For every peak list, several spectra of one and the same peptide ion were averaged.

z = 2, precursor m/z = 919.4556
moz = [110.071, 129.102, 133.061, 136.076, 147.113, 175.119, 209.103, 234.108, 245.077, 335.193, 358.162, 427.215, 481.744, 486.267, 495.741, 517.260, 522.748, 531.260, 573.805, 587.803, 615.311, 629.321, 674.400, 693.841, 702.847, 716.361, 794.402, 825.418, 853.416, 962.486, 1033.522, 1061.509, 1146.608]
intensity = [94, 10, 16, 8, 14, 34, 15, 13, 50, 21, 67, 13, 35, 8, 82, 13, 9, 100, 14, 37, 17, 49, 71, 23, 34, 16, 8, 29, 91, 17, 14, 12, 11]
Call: RISEETHHALTELSTN, confident
Elemental formula: C76H124N24O29
Theoretical neutral mass: 1836.8966 Da
Share of listed intensity explained: 63%
Bonds covered: 10 of 15
Source protein: Universal stress protein A (uspA, P0AED0)
Position in protein: 61-76
Fragment ions: imm. H (110.07) | y1 (133.06) | HA internal (209.10) | y2 (234.11) | b4 (486.27) | b8^2 (495.74) | b9-NH3^2 (522.75) | b9^2 (531.26) | b10^2 (587.80) | b5 (615.31) | b11-H2O^2 (629.32) | b12-H2O^2 (693.84) | b12^2 (702.85) | b6 (716.36) | a7 (825.42) | b7 (853.42) | a9 (1033.52) | b9 (1061.51)

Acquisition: In terms of species, the sample is from Escherichia coli. Fragmentation mode: HCD.